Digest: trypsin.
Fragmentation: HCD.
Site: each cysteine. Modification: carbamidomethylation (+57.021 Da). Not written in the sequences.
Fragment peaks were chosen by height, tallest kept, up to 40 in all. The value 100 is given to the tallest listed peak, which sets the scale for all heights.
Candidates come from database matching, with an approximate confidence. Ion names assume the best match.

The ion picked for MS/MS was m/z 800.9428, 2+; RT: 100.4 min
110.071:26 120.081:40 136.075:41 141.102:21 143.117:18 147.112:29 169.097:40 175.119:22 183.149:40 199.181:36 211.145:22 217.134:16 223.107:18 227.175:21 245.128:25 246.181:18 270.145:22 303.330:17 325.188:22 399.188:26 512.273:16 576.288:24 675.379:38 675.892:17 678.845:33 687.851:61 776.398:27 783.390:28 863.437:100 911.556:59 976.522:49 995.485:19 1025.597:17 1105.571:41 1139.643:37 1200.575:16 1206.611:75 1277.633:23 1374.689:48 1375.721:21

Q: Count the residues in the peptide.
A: 14 residues.

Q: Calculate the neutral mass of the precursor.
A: The m/z less the proton mass (1.00728), all multiplied by 2, is 1599.871 Da.

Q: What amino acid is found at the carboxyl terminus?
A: R, that is, arginine.

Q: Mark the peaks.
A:
175.119 y1
576.288 y4
776.398 y6
863.437 y7
976.522 y8
1105.571 y9
1206.611 y10
1277.633 y11
1374.689 y12
687.851 y12(2+)
227.175 b2
1025.597 b10
245.128 y2-17
678.845 y12-18(2+)
199.181 a2
141.102 int PA-28
169.097 int PA
183.149 int LP-28
211.145 int LP
270.145 int PAT
399.188 int PATE
512.273 int PATEL

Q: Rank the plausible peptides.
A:
1) LLPATELSTVQWSR, 0.99

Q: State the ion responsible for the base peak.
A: The ion y7 accounts for m/z 863.437: the last 7 residues (STVQWSR), charge 1+.

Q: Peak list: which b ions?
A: b2 and b10.